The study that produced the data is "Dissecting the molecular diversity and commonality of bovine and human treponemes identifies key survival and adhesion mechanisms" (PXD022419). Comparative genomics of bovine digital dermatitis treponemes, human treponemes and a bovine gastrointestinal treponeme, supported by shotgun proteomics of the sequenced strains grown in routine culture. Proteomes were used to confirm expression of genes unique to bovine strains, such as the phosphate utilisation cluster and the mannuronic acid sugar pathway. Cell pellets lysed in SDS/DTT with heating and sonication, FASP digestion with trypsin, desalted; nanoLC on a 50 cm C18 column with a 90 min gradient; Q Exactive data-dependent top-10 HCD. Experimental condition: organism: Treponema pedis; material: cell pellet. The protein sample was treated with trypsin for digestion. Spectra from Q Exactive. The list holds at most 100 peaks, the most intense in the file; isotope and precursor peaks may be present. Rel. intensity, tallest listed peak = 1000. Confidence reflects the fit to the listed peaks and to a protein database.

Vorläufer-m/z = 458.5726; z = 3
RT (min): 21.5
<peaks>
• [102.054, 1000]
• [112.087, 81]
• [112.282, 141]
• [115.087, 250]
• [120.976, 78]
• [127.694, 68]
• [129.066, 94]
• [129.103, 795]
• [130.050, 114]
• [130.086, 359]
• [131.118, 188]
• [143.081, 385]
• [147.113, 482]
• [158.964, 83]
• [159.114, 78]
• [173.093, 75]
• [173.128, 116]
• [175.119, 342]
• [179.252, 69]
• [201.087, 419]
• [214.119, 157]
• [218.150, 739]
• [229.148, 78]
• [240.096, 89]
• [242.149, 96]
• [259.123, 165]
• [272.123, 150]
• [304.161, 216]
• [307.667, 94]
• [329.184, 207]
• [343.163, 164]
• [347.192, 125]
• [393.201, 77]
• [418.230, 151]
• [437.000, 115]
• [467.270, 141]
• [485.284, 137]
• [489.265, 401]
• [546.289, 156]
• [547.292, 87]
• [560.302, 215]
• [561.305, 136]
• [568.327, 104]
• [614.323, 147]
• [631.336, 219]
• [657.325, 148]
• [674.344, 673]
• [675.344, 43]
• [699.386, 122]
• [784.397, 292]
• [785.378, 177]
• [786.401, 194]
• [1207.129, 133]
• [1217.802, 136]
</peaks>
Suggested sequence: RKAEEEAAAAEAK (prob. 0.99)
Calculated monoisotopic mass: 1372.6947 Da
Precursor error: +1.0 ppm
Intensity explained: 51%
Backbone bonds with an ion: 9 of 12
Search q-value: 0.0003
Observed mass: 1372.696 Da
Residues whose order the peaks leave open: R1-E4
Ions assigned:
| m/z | ion |
|---|---|
| 102.054 | immonium E |
| 129.103 | y1-H2O |
| 218.150 | y2 |
| 147.113 | y1 |
| 489.265 | y5 |
| 130.086 | y1-NH3 |
| 631.336 | y7 |
| 560.302 | y6 |
| 329.184 | y3-H2O |
| 343.163 | int(EAAA) |
| 214.119 | int(AAA) |
| 418.230 | y4 |
| 272.123 | int(EAA) |
| 614.323 | b5 |
| 467.270 | b4-H2O |
| 485.284 | b4 |
| 561.305 | y6 M+1 |
| 347.192 | y3 |
| 307.667 | b5++ |
| 112.087 | immonium R-NH3 |